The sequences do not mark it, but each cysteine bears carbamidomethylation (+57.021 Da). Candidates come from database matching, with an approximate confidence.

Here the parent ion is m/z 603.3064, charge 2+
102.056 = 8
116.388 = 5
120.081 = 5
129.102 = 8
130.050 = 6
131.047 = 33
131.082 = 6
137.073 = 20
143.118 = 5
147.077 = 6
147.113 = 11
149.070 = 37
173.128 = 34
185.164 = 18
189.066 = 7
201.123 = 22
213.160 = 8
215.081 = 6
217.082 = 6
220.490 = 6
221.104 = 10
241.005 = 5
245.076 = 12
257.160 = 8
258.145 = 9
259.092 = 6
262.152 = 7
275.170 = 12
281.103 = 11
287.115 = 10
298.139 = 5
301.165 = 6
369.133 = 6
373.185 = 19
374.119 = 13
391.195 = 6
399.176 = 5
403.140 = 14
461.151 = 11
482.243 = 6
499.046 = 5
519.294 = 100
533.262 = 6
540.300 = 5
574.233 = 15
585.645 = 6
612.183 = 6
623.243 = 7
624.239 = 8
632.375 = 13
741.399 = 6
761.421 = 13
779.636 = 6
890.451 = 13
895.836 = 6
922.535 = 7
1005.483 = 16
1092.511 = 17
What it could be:
- LSDEEIPFQK, probability 0.99
Molecular formula: C54H84N12O19 | Calculated monoisotopic mass: 1204.5976 Da | Matched intensity: 54% | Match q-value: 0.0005 | Protein: Protein translocase subunit SecA (LOC112273257, A0A2K1IU82) | Protein positions: 671-680 | Measured neutral mass: 1204.598 Da | Order not fixed by the main ion series: P7-F8
Marked peaks:
y4: 519.29
a2: 173.13
b2: 201.12
int(PFQ): 373.19
y9: 1092.51
y8: 1005.48
b5: 574.23
y7: 890.45
y5: 632.38
int(DEE): 374.12
y6: 761.42
y2: 275.17
int(DE): 245.08
y1: 147.11
int(SDEE): 461.15
y2-NH3: 258.15
immonium E: 102.06
y2-H2O: 257.16
y1-H2O: 129.10
int(DE-CO): 217.08
int(EE): 259.09
b3-H2O: 298.14
immonium F: 120.08

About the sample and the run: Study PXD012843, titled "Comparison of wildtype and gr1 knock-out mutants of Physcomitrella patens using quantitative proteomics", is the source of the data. Sampled organism(s): Physcomitrium patens. Sample conditions: material: protonema; treatment: high light; time: 1 h; mixed genotypes: wild type background (plastid roGFP2 sensor line) and gr1 knockout. Digestion protease: trypsin. The mass spectrometer used was Q Exactive, with HCD as the fragmentation method.